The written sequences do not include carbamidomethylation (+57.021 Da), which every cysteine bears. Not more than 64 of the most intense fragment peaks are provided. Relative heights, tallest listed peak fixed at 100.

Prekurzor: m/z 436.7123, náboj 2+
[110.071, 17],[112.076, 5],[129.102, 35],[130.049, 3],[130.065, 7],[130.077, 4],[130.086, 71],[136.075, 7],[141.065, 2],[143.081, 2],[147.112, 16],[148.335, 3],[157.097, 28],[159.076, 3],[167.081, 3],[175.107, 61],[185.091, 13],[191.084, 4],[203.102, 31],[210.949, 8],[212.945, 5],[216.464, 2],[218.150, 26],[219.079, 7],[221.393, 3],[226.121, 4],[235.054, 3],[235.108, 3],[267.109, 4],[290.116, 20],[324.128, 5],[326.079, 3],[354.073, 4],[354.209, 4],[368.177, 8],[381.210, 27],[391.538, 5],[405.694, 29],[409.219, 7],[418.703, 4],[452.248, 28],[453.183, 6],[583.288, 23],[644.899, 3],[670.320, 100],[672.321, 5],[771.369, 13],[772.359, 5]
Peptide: TTSMAYAK 99%
Mods: none
Elemental formula: C37H61N9O13S
Calculated mass: 871.4110 Da
Share of listed intensity explained: 71%
Source protein: Fanconi anemia group E protein (FANCE, Q9HB96)
Protein positions: 484-491
Observed mass: 871.410 Da
Order taken from the database: none
Fragment ions:
mz,ion
147.112,y1
218.150,y2
381.210,y3
452.248,y4
583.288,y5
670.320,y6
771.369,y7
203.102,b2
129.102,y1-H2O
130.086,y1-NH3
185.091,b2-H2O
175.107,a2
191.084,int. SM-CO
219.079,int. SM
235.108,int. AY
290.116,int. SMA
136.075,immonium Y

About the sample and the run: The biological material was derived from Homo sapiens. Which fragmentation method? HCD.